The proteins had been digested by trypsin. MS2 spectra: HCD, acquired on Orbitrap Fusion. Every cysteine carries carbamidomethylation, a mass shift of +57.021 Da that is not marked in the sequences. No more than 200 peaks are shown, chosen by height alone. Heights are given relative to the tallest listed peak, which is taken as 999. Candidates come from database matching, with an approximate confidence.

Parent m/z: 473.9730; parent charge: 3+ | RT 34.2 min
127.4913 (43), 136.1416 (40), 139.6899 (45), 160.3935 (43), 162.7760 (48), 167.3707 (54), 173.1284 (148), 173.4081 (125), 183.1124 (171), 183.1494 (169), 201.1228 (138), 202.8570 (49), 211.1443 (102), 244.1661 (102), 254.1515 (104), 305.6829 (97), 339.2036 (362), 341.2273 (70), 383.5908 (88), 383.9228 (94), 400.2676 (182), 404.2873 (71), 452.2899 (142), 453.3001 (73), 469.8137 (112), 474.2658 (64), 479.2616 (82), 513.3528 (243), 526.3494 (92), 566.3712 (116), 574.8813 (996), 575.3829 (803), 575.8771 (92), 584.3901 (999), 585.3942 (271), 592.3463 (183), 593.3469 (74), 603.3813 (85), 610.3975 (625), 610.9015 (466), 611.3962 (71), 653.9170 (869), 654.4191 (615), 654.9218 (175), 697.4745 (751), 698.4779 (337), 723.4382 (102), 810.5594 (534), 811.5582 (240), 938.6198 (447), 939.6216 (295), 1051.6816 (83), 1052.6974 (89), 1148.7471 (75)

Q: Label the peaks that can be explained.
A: {"173.1284": "a_2", "183.1124": "b_2-H2O", "183.1494": "PI-CO internal", "201.1228": "b_2", "211.1443": "PI internal", "244.1661": "y_2", "254.1515": "b_3-H2O", "339.2036": "PIQ internal", "383.5908": "y_10³⁺", "383.9228": "y_10³⁺ iso1", "400.2676": "y_3", "452.2899": "PIQL internal", "469.8137": "y_8²⁺", "513.3528": "y_4", "526.3494": "y_9²⁺", "566.3712": "y_10-NH3²⁺", "574.8813": "y_10²⁺", "575.3829": "y_10²⁺ iso1", "584.3901": "y_5", "585.3942": "y_5 iso1", "592.3463": "b_6-H2O", "593.3469": "b_6-H2O iso1", "610.3975": "y_11²⁺", "610.9015": "y_11²⁺ iso1", "653.9170": "y_12²⁺", "654.4191": "y_12²⁺ iso1", "654.9218": "y_12²⁺ iso2", "697.4745": "y_6", "698.4779": "y_6 iso1", "723.4382": "b_7", "810.5594": "y_7", "811.5582": "y_7 iso1", "938.6198": "y_8", "939.6216": "y_8 iso1", "1148.7471": "y_10"}

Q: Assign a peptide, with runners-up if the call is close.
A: ISAPIQLIAIRPK
Probability: 0.99